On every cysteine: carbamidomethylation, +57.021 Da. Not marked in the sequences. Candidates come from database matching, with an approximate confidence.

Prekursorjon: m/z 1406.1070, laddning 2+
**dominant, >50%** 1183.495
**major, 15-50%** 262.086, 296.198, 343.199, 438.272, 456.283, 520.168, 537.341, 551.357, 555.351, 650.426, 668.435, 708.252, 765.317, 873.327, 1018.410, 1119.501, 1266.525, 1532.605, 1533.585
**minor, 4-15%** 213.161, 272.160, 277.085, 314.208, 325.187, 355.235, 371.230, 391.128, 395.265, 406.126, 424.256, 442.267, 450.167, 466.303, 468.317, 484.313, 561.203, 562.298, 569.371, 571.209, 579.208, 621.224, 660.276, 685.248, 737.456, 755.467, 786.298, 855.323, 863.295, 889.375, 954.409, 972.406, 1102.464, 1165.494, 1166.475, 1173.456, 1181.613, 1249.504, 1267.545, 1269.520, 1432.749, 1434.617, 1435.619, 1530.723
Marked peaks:
mz,ion
571.209,y4
685.248,y5 +N
786.298,y6 +T
873.327,y7 +S
972.406,y8 +V
1183.495,y10 +PN
1532.605,y13 +PAT(+79.97)
213.161,b2 +IV
314.208,b3 +T
484.313,b5 +VA
555.351,b6 +A
668.435,b7 +I
755.467,b8 +S
855.323,y7-H2O
1119.501,y10-CH4SO
1165.494,y10-H2O
1166.475,y10-NH3
1266.525,y11-H3PO4
1434.617,y13-H3PO4
296.198,b3-H2O
395.265,b4-H2O
466.303,b5-H2O
537.341,b6-H2O
650.426,b7-H2O
737.456,b8-H2O
1181.613,b12-H3PO4
1530.723,b15-H3PO4
262.086,NM(+15.99) internal
272.160,TVA internal
277.085,M(+15.99)E internal
343.199,TVAA internal
355.235,VAAI internal
371.230,VTVA internal
391.128,NM(+15.99)E internal
406.126,M(+15.99)EE internal
450.167,STNM(+15.99) internal
520.168,NM(+15.99)EE internal
660.276,PAT(+79.97)PNV internal
1435.619,y13-H3PO4 13C
Peptide candidates: {"IVTVAAISQDS(+79.97)NPAT(+79.97)PNVSTNM(+15.99)EEF": "highly likely"}
Chemical formula: C112H181N29O49P2S
Calculated mass: 2810.1759 Da
Cleavages seen: 13 of 24
Protein: Transcription factor Sp4 (SP4, Q02446)
Neutral mass: 2810.199 Da

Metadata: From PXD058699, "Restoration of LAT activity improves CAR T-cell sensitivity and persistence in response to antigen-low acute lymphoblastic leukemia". Sample from Homo sapiens. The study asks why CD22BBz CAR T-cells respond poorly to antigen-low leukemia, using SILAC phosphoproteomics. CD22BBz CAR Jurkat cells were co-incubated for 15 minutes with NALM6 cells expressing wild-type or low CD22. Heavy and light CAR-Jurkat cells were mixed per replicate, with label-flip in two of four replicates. Conditions of this sample: strain: Jurkat (CD22BBz CAR clone) co-incubated with NALM6; material: cells; time: 15 min co-incubation; extract: phosphopeptides (TiO2 and Fe-NTA enrichment); fraction: high pH fraction 6. Proteins were cut into peptides with trypsin. How were the spectra acquired? On Q Exactive HF-X, using HCD.